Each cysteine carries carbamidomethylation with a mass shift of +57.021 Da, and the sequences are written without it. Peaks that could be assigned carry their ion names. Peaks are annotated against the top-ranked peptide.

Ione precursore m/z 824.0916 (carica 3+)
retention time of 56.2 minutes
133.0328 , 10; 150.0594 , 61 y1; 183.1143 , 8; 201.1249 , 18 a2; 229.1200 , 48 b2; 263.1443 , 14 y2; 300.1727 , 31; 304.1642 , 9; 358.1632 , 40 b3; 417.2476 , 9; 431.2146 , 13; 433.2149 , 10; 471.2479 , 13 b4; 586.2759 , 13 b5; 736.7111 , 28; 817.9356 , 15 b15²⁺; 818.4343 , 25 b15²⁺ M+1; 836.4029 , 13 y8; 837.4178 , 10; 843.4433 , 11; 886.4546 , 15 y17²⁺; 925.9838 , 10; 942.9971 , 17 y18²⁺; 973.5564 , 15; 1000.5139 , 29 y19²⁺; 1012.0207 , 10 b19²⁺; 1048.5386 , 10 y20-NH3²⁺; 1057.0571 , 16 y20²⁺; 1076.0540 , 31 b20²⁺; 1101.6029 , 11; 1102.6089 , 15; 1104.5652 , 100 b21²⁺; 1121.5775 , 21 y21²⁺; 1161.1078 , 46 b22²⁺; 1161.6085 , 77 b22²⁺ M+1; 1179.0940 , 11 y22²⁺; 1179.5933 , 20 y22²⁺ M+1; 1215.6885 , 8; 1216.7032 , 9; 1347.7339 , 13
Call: LDELDLSGNHLSAIRPGSFQGLM, near certain
Modified residues: none
Formula: C107H172N30O35S
Monoisotopic mass: 2469.2322 Da
Precursor mass error: +8.4 ppm
Cleavages seen: 11 of 22
Source protein: Leucine-rich repeat-containing protein 4C (LRRC4C, Q9HCJ2)
Position in protein: 221-243
Species: Homo sapiens

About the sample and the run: This one is from Homo sapiens. Note that fragmentation was by HCD.